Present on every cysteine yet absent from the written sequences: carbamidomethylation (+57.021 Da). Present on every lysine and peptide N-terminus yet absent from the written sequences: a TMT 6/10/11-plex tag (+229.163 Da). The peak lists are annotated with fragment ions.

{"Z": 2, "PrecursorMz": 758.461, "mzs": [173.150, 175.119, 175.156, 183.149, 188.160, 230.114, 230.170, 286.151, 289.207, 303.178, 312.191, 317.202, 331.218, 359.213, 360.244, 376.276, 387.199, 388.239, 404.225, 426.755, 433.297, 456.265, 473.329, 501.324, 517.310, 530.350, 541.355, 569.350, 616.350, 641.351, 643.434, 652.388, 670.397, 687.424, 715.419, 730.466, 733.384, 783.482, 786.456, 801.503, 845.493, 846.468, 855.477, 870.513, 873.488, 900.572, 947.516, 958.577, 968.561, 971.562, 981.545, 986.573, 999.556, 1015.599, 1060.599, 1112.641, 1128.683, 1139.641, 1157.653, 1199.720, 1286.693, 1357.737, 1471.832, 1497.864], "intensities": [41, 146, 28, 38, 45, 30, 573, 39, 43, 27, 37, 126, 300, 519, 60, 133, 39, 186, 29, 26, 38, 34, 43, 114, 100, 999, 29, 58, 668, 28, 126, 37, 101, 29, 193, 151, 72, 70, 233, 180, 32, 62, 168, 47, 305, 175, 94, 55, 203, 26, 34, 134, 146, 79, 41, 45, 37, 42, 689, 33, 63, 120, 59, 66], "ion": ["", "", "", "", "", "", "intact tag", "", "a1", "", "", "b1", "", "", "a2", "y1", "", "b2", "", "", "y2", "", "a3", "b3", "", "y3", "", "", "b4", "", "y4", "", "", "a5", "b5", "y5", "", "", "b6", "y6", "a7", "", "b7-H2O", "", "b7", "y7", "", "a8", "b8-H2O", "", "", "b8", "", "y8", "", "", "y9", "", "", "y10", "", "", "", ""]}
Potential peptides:
  SALDVASLPGK (prob. 99%)
Matched intensity: 60%
Cleavages seen: 10 of 10
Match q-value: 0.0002
Neutral mass: 1514.907 Da
Order not fixed by the main ion series: none

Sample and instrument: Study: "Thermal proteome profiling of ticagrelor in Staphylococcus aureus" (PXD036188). The sample was obtained from Staphylococcus aureus. Two-dimensional thermal proteome profiling (temperature and ticagrelor concentration) was used to find proteins whose stability or abundance changes when Staphylococcus aureus lysate or live cells are exposed to the antiplatelet drug ticagrelor. This was part of a study of drug combinations in Gram-positive bacteria, where ticagrelor synergised with cationic antibiotics. The proteins underwent trypsin digestion. MS/MS acquired on Q Exactive.